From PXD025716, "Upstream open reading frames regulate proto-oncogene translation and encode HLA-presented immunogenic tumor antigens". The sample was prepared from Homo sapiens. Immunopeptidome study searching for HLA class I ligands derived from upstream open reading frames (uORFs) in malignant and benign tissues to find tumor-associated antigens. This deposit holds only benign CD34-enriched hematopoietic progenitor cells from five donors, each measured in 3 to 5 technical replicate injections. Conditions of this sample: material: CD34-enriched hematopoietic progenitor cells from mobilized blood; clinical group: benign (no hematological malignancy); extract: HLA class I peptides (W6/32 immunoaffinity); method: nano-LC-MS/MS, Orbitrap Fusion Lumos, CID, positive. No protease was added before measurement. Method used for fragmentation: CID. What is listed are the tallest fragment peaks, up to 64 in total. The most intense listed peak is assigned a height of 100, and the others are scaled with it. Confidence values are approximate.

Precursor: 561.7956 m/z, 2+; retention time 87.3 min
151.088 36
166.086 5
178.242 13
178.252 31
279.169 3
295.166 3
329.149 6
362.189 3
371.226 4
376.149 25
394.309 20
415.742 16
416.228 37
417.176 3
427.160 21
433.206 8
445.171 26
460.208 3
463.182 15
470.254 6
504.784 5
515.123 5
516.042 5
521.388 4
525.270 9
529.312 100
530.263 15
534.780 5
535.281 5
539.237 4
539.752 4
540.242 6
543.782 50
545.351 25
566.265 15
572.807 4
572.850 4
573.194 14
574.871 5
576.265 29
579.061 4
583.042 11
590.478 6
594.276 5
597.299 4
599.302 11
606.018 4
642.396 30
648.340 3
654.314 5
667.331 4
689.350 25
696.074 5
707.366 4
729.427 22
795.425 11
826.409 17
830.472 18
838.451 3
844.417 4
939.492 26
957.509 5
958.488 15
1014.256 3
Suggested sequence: EYTSILHLF (confident)
Modified residues: none; Formula: C54H79N11O15; Monoisotopic mass: 1121.5757 Da; Intensity explained: 46%; Protein match: Leucine-rich repeats and immunoglobulin-like domains protein 2 (LRIG2, O94898); Location: 560-568; Organism: Homo sapiens
Identified fragments: y1 at 166.086, y2 at 279.169, b3-H2O at 376.149, y7²⁺ at 415.742, y3 at 416.228, b4-H2O at 463.182, b8-H2O²⁺ at 470.254, y4 at 529.312, b5-H2O at 576.265, b5 at 594.276, y5 at 642.396, b6-H2O at 689.350, y6 at 729.427, b7-H2O at 826.409, y7 at 830.472, b7 at 844.417, b8-H2O at 939.492, b8 at 957.509